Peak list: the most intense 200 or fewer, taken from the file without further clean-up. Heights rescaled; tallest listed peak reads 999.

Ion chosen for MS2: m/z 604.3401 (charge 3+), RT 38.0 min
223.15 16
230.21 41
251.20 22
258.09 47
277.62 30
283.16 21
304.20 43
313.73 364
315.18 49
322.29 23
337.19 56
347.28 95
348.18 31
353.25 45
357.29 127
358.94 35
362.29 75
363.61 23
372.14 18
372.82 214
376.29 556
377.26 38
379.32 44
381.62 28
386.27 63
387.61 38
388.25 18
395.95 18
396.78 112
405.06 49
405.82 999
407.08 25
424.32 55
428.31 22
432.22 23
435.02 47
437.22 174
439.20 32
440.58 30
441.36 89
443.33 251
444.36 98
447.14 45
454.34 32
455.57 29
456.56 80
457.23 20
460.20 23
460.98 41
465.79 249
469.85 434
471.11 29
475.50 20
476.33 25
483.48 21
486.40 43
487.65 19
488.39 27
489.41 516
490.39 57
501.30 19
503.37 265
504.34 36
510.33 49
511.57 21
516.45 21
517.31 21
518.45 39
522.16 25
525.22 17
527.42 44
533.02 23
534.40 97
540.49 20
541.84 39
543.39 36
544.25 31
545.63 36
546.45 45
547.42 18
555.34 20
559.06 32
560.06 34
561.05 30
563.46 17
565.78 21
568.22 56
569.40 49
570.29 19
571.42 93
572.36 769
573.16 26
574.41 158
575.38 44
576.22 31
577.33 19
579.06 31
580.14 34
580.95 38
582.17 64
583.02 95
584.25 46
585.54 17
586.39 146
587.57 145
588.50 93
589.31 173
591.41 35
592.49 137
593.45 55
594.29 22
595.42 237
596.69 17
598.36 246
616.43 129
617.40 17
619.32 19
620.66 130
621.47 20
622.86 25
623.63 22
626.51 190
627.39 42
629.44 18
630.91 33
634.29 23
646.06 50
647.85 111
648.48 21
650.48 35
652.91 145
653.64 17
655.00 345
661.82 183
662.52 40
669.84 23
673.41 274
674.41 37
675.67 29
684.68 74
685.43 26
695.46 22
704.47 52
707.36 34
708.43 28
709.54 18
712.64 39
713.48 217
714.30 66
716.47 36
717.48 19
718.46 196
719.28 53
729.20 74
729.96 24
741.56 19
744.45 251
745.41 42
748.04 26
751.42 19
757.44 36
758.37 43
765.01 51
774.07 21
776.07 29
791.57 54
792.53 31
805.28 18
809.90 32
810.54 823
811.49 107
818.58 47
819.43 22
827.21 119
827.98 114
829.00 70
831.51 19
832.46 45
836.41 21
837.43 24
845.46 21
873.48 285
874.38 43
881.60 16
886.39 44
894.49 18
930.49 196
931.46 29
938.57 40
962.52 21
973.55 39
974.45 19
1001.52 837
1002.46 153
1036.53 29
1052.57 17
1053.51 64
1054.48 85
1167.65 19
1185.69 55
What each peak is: y1 at 376.29; y2 at 489.41; y3 at 626.51; y4 at 713.48; y4 2+ at 357.29; y5 at 810.54; y5 2+ at 405.82; y6 2+ at 441.36; y7 at 938.57; y7 2+ at 469.85; y8 2+ at 534.40; y11 2+ at 655.00; b3 at 503.37; b4 at 616.43; b5 at 673.41; b6 at 744.45; b7 at 873.48; b8 at 930.49; b8 2+ at 465.79; b9 at 1001.52; b11 at 1185.69; b12 2+ at 661.82; b13 2+ at 718.46; y10-H2O 2+ at 589.31; b12-H2O 2+ at 652.91; y7 3+ or y3 2+ at 313.73; b7 2+ or y11 3+ at 437.22; y1 isotope at 377.26; y2 isotope at 490.39; b3 isotope at 504.34; b4 isotope at 617.40; y3 isotope at 627.39; b5 isotope at 674.41; y4 isotope at 714.30; b6 isotope at 745.41; y5 isotope at 811.49; b7 isotope at 874.38; b8 isotope at 931.46; b9 isotope at 1002.46
Shortlist:
1. (tmt)-SADIGAEGAPSHLK(tmt) (0.99)
Elemental formula: C73[13C]8H133N19[15N]2O25; Monoisotopic mass: 1809.9991 Da; Precursor mass error: -0.3 ppm; Intensity explained: 52%; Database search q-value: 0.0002

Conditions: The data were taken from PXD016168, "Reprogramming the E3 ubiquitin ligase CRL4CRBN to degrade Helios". Sample origin: Homo sapiens. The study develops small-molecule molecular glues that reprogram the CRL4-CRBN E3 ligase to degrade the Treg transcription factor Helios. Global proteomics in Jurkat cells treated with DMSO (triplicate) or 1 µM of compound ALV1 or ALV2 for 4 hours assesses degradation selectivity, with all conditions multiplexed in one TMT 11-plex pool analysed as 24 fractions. Experimental condition: run type: fraction series; strain: Jurkat; material: cells; health: T-cell acute lymphoblastic leukemia cell line; time: 4 hours; tmt channels: vehicle (DMSO) x3, ALV1 1 µM, ALV2 1 µM; fraction: 9. Digested with trypsin. The instrument was Orbitrap Fusion Lumos, and the fragmentation method was CID. Expect fragment mass errors of up to 0.5 m/z.